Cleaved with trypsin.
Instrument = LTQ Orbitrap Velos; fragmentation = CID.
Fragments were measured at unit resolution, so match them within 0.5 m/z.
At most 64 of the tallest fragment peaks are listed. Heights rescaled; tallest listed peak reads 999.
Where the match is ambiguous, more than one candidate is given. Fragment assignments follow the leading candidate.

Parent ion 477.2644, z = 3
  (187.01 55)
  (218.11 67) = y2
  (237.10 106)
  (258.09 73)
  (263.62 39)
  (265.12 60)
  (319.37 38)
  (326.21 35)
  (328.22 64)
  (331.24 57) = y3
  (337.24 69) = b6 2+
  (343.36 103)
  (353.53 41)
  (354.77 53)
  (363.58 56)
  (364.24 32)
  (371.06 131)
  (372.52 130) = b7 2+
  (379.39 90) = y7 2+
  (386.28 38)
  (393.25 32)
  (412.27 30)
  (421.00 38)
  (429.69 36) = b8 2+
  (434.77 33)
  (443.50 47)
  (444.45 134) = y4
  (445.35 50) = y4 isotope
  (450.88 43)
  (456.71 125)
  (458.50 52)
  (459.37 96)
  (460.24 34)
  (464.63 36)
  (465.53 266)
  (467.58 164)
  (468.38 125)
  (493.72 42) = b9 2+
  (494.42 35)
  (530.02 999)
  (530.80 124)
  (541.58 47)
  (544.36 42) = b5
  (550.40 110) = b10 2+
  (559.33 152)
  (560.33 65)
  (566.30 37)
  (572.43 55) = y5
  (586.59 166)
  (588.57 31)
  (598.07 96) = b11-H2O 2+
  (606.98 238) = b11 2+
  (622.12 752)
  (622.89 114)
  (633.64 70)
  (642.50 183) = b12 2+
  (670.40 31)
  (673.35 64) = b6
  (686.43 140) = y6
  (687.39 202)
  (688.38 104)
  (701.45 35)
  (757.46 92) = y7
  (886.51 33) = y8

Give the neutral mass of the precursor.
Applying (m/z − 1.00728) × 3 yields 1428.771 Da.

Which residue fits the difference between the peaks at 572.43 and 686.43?
Observed difference: 114.00. Matching residue: asparagine (N). Residue mass: 114.04.

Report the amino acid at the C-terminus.
The residue is lysine (K).

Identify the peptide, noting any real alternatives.
  GRQTTEANQLIAK - confident